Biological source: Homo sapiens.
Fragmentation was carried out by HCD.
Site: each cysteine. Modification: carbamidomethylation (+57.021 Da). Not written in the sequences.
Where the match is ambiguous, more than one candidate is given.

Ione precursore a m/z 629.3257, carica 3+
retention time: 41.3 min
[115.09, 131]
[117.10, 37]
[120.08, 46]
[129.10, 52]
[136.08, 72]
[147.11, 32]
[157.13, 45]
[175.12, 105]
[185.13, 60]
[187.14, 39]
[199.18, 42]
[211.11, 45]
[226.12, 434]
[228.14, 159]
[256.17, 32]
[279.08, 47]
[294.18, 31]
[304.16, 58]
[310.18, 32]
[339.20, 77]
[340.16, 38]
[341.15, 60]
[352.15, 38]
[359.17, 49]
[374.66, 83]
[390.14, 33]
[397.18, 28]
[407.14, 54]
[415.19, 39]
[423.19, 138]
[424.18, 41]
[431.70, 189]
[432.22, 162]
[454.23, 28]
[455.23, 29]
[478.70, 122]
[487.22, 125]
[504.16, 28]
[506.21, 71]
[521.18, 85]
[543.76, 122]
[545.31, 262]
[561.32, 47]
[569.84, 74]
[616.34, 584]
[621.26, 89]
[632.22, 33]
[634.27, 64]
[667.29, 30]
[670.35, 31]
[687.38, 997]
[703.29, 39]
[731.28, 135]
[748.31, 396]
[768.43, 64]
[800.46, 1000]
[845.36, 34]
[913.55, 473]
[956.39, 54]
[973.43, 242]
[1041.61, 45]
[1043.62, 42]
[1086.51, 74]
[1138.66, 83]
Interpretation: VQMM(+15.99)QNPQILAALQER
How sure: 95%
Mods: oxidation on M4
Chemical formula: C79H136N24O25S2
Error: +0.1 ppm
Cleavages seen: 14 of 15
Protein match: Nucleosome assembly protein 1-like 1 (NAP1L1, P55209)
Measured neutral mass: 1884.955 Da
Residues the ladder does not order: V1-Q2
Peak assignments:
[115.09, 131] <?>
[117.10, 37] <?>
[120.08, 46] <?>
[129.10, 52] <?>
[136.08, 72] <?>
[147.11, 32] <?>
[157.13, 45] <int(LA-CO)>
[175.12, 105] <y1>
[185.13, 60] <int(LA)>
[187.14, 39] <?>
[199.18, 42] <?>
[211.11, 45] <b2-NH3>
[226.12, 434] <int(PQ)>
[228.14, 159] <b2>
[256.17, 32] <int(LAA)>
[279.08, 47] <int(MM(+15.99))>
[294.18, 31] <?>
[304.16, 58] <y2>
[310.18, 32] <?>
[339.20, 77] <int(PQI)>
[340.16, 38] <int(QNP)>
[341.15, 60] <?>
[352.15, 38] <?>
[359.17, 49] <b3>
[374.66, 83] <?>
[390.14, 33] <int(M(+15.99)QN)>
[397.18, 28] <?>
[407.14, 54] <int(QMM(+15.99))>
[415.19, 39] <y3-NH3>
[423.19, 138] <?>
[424.18, 41] <?>
[431.70, 189] <?>
[432.22, 162] <y3>
[454.23, 28] <?>
[455.23, 29] <?>
[478.70, 122] <?>
[487.22, 125] <?>
[504.16, 28] <?>
[506.21, 71] <b4>
[521.18, 85] <int(MM(+15.99)QN)>
[543.76, 122] <?>
[545.31, 262] <y4>
[561.32, 47] <y10-NH3²⁺>
[569.84, 74] <y10²⁺>
[616.34, 584] <y5>
[621.26, 89] <?>
[632.22, 33] <?>
[634.27, 64] <b5>
[667.29, 30] <?>
[670.35, 31] <y6-NH3>
[687.38, 997] <y6>
[703.29, 39] <?>
[731.28, 135] <b6-NH3>
[748.31, 396] <b6>
[768.43, 64] <?>
[800.46, 1000] <y7>
[845.36, 34] <b7>
[913.55, 473] <y8>
[956.39, 54] <?>
[973.43, 242] <b8>
[1041.61, 45] <y9>
[1043.62, 42] <?>
[1086.51, 74] <b9>
[1138.66, 83] <y10>